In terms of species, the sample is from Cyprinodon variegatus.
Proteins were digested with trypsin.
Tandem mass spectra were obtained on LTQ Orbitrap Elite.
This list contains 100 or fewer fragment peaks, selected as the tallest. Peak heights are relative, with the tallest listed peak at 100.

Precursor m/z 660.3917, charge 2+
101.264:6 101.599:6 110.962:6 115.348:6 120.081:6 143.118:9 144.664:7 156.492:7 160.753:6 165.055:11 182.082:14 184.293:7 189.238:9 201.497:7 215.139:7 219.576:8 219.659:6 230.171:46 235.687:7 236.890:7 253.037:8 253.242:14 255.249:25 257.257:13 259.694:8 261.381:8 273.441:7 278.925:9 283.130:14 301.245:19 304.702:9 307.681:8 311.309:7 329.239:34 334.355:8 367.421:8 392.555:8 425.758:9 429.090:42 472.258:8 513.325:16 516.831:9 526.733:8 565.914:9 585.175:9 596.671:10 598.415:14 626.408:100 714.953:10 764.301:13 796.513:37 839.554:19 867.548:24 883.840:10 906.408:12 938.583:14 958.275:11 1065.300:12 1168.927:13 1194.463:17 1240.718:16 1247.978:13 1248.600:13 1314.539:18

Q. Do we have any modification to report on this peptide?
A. Yes. Modification list: a TMT 6/10/11-plex tag on the N-terminus.

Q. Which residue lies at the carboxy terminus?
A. Tyrosine [Y].

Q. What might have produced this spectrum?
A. [TMT6plex]-VPSLIGAAVTY
Certainty: confident, 99%
Alternative assignments: none

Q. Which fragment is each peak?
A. 182.082 -> y1, 230.171 -> cleaved tag, 283.130 -> y2, 301.245 -> a1, 329.239 -> b1, 513.325 -> b3, 598.415 -> a4, 626.408 -> b4, 796.513 -> b6, 839.554 -> a7, 867.548 -> b7, 938.583 -> b8

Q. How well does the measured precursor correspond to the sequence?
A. By calculation the m/z is 660.3922, which means an error of -0.8 ppm.

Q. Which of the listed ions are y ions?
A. y1 and y2.